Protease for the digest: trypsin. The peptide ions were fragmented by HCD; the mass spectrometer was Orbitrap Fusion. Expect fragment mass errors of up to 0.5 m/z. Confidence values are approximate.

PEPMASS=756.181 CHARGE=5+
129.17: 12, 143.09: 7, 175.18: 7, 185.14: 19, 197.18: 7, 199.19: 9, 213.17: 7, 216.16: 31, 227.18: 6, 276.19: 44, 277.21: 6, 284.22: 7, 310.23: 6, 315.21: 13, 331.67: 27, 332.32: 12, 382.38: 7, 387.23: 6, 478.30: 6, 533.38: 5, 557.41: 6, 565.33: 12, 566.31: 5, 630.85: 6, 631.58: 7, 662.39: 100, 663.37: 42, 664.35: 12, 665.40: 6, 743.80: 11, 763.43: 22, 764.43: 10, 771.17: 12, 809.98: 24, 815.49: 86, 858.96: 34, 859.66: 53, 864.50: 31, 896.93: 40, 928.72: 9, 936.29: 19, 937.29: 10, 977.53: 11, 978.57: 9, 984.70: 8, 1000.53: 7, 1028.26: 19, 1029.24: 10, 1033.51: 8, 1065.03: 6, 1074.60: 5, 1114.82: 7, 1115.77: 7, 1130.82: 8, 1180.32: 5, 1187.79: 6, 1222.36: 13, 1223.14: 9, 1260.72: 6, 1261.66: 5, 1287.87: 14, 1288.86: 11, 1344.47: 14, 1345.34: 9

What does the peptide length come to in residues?
Number of residues: 33.

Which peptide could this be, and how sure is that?
1) SQVIEKFEALDIEKAEHMETNMLILTTPSSDTR [99%]

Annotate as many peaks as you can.
y6 (662.39), b7-NH3 or b21+++ (815.49), y2 (276.19), y6 iso1 (663.37), b22+++ (858.96), y8 (864.50), b2 (216.16), y6++ (331.67), y7 (763.43), b23++ (1344.47), b22++ (1287.87), b3 (315.21), b21++ (1222.36), y5 (565.33), b19+++ (743.80), y9 (977.53), y7 iso1 (764.43), b2-NH3 (199.19), b17++ (984.70), y7++ (382.38), y1 (175.18), b19++ (1114.82), b5 (557.41), y19-H2O++ (1065.03), y4 (478.30), b11++ (630.85), b11 (1260.72), y5 iso1 (566.31), b11 iso1 (1261.66)